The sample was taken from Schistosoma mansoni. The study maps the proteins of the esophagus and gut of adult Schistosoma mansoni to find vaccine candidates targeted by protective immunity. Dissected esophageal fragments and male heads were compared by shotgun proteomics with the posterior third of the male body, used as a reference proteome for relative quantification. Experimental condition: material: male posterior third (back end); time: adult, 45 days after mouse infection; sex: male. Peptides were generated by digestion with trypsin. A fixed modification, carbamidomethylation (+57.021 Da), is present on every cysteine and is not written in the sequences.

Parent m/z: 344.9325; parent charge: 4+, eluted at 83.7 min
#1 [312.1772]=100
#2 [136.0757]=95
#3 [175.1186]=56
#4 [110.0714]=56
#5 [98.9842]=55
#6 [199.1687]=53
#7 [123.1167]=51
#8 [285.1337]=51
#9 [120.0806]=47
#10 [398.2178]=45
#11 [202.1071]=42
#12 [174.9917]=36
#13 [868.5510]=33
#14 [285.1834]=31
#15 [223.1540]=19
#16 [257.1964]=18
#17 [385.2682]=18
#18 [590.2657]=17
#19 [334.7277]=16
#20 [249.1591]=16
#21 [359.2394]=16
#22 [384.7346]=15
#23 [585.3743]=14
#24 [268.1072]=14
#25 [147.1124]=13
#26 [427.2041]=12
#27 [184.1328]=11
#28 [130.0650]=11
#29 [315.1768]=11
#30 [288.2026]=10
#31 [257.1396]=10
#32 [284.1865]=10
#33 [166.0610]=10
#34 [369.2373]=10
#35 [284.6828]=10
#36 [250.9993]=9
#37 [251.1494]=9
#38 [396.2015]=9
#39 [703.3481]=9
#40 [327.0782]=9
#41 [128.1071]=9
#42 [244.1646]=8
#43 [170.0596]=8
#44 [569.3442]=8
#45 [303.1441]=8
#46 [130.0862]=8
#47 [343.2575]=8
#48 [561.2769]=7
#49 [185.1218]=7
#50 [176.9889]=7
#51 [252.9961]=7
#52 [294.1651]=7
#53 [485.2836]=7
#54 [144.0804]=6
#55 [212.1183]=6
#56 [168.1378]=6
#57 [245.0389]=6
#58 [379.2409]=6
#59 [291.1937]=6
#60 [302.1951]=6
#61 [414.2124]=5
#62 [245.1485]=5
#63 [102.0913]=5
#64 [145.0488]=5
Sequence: LFHIYIYDHR
ID confidence: very high
Other candidates: none close
Modifications: none
Elemental formula: C67H93N17O15
Monoisotopic mass: 1375.7037 Da
Precursor error: -2.0 ppm
Bonds covered: 6 of 9
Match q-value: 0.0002
Protein: Cytochrome b561 domain-containing protein (A0A3Q0KBI4)
Location: 50-59
Protein's organism: Schistosoma mansoni
Neutral mass: 1375.701 Da
Order taken from the database: L1-H3, I4-Y5
Peak annotations: y1 175.1186; y2 312.1772; y3 427.2041; y4 590.2657; y5 703.3481; b3 398.2178; y2-H2O 294.1651; internal HIY 414.2124; internal FHIY 561.2769; imm. H 110.0714; imm. F 120.0806; imm. Y 136.0757